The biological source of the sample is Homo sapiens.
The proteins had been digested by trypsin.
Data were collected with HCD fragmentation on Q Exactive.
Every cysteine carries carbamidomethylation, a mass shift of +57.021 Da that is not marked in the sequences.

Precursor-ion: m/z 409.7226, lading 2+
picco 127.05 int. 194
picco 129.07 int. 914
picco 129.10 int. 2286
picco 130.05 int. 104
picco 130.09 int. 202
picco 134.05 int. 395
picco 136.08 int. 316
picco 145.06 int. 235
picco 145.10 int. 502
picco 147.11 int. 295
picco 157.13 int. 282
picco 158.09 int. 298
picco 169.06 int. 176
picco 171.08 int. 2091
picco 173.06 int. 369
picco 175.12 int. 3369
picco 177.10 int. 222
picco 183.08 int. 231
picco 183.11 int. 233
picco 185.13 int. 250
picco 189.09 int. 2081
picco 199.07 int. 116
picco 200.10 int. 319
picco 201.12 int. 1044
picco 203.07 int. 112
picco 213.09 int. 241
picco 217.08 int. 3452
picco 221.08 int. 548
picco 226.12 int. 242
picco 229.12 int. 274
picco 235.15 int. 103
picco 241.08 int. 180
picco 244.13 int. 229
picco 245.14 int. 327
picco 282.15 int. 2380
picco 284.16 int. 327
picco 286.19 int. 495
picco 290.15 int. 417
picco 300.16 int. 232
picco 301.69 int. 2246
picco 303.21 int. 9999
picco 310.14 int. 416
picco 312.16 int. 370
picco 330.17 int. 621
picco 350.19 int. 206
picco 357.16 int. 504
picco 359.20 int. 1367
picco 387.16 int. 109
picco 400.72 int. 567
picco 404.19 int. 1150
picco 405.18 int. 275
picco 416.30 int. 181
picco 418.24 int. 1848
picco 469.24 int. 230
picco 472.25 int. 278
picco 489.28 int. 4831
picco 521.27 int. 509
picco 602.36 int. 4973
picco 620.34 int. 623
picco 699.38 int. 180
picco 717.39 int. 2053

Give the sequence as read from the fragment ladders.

Precursor record: m/z 409.7226 | charge 2+ | neutral mass 817.431 Da.

Starting from water plus a proton (19.018), the y series reads from the C-terminus:
y1 175.12: +156.10 = R
y2 303.21: +128.09 = K
y3 418.24: +115.03 = D
y4 489.28: +71.04 = A
y5 602.36: +113.08 = L/I
y6 717.39: +115.03 = D
The whole peptide (MH+) lies 101.05 above the last y ion, matching T

b series read N-terminus first; origin at a proton (1.007):
b2 217.08: +216.07 = a mass that would fit D + T, or E + S
b3 330.17: +113.09 = L/I

The spectrum matches TDLADKR, whose calculated mass is 817.429 Da. Caveat: nothing in these steps tells L from I.

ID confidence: high
Marked peaks: 303.21 [y2], 602.36 [y5], 489.28 [y4], 217.08 [b2], 175.12 [y1], 301.69 [y5 2+], 189.09 [a2], 717.39 [y6], 418.24 [y3], 359.20 [y6 2+], 201.12 [internal-DL-CO], 330.17 [b3], 400.72 [prec-H2O 2+], 286.19 [y2-NH3], 312.16 [b3-H2O], 245.14 [y4 2+], 158.09 [y1-NH3], 157.13 [internal-LA-CO], 472.25 [y4-NH3], 229.12 [internal-DL], 185.13 [internal-LA], 300.16 [internal-DLA], 244.13 [internal-DK], 350.19 [y6-H2O 2+], 699.38 [y6-H2O], 199.07 [b2-H2O]